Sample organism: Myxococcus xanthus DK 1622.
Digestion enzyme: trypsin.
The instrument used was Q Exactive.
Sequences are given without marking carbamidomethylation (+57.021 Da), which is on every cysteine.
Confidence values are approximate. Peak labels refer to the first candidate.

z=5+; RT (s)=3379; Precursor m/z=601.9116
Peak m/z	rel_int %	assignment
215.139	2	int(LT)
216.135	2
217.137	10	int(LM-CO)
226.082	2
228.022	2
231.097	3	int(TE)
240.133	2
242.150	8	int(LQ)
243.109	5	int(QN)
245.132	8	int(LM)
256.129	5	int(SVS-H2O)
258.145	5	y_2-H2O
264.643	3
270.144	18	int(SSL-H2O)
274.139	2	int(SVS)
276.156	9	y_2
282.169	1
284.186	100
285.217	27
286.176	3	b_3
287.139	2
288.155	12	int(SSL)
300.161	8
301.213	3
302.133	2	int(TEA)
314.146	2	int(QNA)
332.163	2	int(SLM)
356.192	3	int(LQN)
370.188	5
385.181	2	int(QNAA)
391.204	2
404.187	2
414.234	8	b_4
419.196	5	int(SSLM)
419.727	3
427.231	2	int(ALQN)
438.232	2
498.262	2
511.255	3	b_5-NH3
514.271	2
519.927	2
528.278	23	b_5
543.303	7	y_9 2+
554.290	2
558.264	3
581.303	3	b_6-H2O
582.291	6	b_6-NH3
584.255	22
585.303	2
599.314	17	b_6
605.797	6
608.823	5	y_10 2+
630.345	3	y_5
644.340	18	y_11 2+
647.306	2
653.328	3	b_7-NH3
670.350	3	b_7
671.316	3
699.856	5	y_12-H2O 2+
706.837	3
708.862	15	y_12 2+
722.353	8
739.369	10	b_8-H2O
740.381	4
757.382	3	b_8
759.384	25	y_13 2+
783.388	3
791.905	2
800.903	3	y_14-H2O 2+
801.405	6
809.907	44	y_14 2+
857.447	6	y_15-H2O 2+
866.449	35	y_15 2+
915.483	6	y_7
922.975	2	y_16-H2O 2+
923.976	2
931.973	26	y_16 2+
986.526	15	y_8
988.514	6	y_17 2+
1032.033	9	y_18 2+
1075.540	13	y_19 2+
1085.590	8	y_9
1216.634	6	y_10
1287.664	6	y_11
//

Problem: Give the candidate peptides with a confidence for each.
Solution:
  TALQNAASVSSLMLTTEAMVAERPKEEK	0.99

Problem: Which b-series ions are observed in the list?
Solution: b3, b4, b5, b6, b7 and b8.